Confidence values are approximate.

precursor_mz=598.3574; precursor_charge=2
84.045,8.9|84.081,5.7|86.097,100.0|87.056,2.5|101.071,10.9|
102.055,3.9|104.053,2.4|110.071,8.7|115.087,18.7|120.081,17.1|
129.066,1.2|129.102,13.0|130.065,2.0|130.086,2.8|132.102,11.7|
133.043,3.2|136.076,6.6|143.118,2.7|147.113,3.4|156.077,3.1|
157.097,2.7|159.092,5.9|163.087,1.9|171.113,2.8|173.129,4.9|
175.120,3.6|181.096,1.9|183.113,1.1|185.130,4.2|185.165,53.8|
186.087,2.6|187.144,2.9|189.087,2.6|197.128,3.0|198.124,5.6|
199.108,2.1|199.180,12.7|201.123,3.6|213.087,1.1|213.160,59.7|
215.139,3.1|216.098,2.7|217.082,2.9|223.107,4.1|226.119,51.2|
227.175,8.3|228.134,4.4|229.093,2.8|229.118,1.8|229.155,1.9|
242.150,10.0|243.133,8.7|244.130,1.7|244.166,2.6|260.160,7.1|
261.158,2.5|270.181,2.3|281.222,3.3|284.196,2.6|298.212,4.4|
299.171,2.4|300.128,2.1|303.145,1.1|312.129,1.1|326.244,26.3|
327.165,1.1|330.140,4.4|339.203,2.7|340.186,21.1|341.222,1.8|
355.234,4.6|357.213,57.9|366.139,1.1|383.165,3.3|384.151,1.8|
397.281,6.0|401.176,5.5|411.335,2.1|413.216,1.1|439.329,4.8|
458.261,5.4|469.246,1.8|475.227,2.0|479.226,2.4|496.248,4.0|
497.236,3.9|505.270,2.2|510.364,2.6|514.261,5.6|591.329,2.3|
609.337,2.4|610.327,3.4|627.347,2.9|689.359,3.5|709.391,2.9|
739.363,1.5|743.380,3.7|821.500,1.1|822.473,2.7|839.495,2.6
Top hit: LVIIANNTPQL (secure, 99%)
Monoisotopic mass: 1194.6972 Da; Cleavages seen: 8 of 10; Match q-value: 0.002; Protein match: Large ribosomal subunit protein eL30 (NEMVEDRAFT_v1g180772, A7RQD8); Measured neutral mass: 1194.700 Da; Cleavage: one end was not made by the enzyme; Order not fixed by the main ion series: L1-V2
Ions assigned: Q-NH3 immonium at 84.045; L/I immonium at 86.097; N immonium at 87.056; Q immonium at 101.071; y1 at 132.102; internal-TP-CO at 171.113; internal-TP-H2O at 181.096; internal-IA at 185.130; a2 at 185.165; internal-AN at 186.087; internal-PQ-CO at 198.124; internal-TP at 199.108; internal-II-CO at 199.180; b2 at 213.160; internal-NT at 216.098; internal-PQ at 226.119; internal-II at 227.175; internal-NN at 229.093; y2-H2O at 242.150; y2-NH3 at 243.133; y2 at 260.160; internal-IIA at 298.212; internal-IAN at 299.171; internal-ANN at 300.128; internal-NNT-H2O at 312.129; b3 at 326.244; internal-TPQ at 327.165; internal-NNT at 330.140; y3-H2O at 339.203; y3-NH3 at 340.186; y3 at 357.213; internal-VIIA at 397.281; internal-ANNT at 401.176; a4 at 411.335; internal-IANN at 413.216; b4 at 439.329; y4 at 458.261; b5 at 510.364; b8-NH3 at 822.473; b8 at 839.495

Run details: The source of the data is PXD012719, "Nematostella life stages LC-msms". The sample under study is from Nematostella vectensis. Proteins were proteolysed with trypsin. Setup: Q Exactive, HCD.